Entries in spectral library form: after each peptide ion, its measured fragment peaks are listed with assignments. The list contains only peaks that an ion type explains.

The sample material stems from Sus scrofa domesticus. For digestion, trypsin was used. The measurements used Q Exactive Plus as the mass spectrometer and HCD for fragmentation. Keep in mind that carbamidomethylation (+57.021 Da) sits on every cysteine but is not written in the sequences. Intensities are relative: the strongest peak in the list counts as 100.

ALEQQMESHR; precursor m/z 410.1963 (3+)
101.071=16 immonium Q
102.055=18 immonium E
104.053=11 immonium M
110.071=19 immonium H
157.133=100 a2
175.119=46 y1
185.128=23 b2
240.097=31 int. EQ-H2O
257.124=7 int. QQ
258.108=10 int. EQ
312.177=13 y2
385.172=10 y6-H2O^2
385.666=13 y6-NH3^2
389.145=6 int. QME
399.209=44 y3
449.201=10 y7-H2O^2
449.695=16 y7-NH3^2
510.241=6 y4-H2O
513.723=25 y8-H2O^2
522.728=7 y8^2
528.251=41 y4
659.291=42 y5
770.322=8 y6-NH3
787.350=29 y6
915.404=5 y7
Probability correct: 99%

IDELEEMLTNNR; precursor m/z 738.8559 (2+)
102.055=15 immonium E
175.119=20 y1
197.128=8 int. LT-H2O
201.123=34 a2
215.139=15 int. LT
225.123=6 int. EL-H2O
229.118=92 b2
243.134=20 int. EL
245.077=27 int. DE
259.093=9 int. EE
289.162=8 y2
330.165=10 a3
340.150=14 b3-H2O
354.166=6 int. ELE-H2O
358.161=91 b3
372.177=10 int. ELE
403.205=19 y3
443.250=6 a4
471.244=10 b4
487.199=9 int. DELE
504.252=61 y4
600.284=4 b5
617.337=51 y5
729.328=4 b6
748.376=68 y6
859.411=7 y7-H2O
860.375=4 b7
877.419=87 y7
988.449=11 y8-H2O
989.434=7 y8-NH3
1006.462=100 y8
1119.546=33 y9
1230.568=5 y10-H2O
1248.586=19 y10
1363.617=20 y11
Probability correct: 99%